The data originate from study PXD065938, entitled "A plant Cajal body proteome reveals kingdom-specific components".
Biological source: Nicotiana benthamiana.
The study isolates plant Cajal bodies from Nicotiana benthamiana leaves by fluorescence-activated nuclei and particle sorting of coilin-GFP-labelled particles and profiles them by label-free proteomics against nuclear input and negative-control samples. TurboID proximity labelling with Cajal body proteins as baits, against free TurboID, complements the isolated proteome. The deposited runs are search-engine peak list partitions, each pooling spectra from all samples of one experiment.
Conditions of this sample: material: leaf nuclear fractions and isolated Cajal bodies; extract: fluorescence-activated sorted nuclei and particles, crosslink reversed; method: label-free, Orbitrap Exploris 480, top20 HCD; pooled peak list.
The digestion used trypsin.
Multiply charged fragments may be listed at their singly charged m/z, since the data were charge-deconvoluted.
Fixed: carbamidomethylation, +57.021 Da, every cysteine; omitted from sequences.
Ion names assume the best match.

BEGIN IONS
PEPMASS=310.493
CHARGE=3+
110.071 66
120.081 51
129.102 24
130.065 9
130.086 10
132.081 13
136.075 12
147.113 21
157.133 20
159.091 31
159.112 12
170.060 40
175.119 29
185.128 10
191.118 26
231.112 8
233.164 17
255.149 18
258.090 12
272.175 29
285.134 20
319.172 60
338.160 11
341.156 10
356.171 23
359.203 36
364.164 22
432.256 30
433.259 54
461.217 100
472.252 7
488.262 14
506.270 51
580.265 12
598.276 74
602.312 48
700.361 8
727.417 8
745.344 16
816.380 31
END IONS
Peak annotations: y4 (461.217); y5 (598.276); imm H (110.071); imm F (120.081); y7 (816.380); y1-H2O (129.102); internal AFH (356.171); y3 (364.164); y1 (147.113); a2 (157.133); y6 (745.344); b2 (185.128); y1-NH3 (130.086); y4++ (231.112)
Possible peptides: {"IAFHPCGK": "99%"}
PTMs: only the fixed ones | Explained intensity: 44% | Cleavages seen: 6 of 7 | Order taken from the database: C6-G7